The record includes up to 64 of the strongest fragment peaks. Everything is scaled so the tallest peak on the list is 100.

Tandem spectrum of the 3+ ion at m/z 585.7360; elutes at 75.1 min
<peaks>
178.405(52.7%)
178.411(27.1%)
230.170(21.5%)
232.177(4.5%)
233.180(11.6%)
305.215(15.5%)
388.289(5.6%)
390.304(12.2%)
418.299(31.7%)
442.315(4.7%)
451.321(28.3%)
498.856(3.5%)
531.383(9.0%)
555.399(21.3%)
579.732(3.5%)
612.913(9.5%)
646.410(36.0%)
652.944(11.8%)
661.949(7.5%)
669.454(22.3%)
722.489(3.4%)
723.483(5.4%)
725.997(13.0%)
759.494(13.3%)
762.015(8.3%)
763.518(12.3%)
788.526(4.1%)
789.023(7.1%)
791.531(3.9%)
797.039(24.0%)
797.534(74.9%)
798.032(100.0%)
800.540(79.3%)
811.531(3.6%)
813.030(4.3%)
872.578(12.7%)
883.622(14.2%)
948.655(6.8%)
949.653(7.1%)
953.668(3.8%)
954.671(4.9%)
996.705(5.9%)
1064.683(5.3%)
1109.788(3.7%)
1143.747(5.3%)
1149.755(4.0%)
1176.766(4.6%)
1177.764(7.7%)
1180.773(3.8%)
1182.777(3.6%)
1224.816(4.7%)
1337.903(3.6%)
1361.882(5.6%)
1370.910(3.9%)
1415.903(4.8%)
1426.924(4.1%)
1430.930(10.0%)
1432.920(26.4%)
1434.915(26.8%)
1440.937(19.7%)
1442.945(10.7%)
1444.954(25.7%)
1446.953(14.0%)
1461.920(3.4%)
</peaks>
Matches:
* [TMTpro]-ILDLIK[TMTpro]K[TMTpro] (50%)
* [TMTpro]-LIDLLK[TMTpro]K[TMTpro] (50%)
Observed mass: 1754.186 Da
Marked peaks (best match): 305.215 [cleaved tag], 390.304 [a1], 418.299 [b1], 442.315 [y2(2+)], 451.321 [y1], 498.856 [y3(2+)], 531.383 [b2], 555.399 [y4(2+)], 579.732 [precursor-H2O(3+)], 612.913 [y5(2+)], 646.410 [b3], 652.944 [b6(2+)], 669.454 [y6(2+)], 759.494 [b4], 872.578 [b5], 883.622 [y2], 996.705 [y3], 1109.788 [y4], 1224.816 [y5], 1337.903 [y6]

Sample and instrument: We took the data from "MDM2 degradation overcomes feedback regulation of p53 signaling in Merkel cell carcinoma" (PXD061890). The sample material stems from Homo sapiens. Peptides were produced with trypsin as the protease. These are HCD spectra acquired on Orbitrap Fusion Lumos.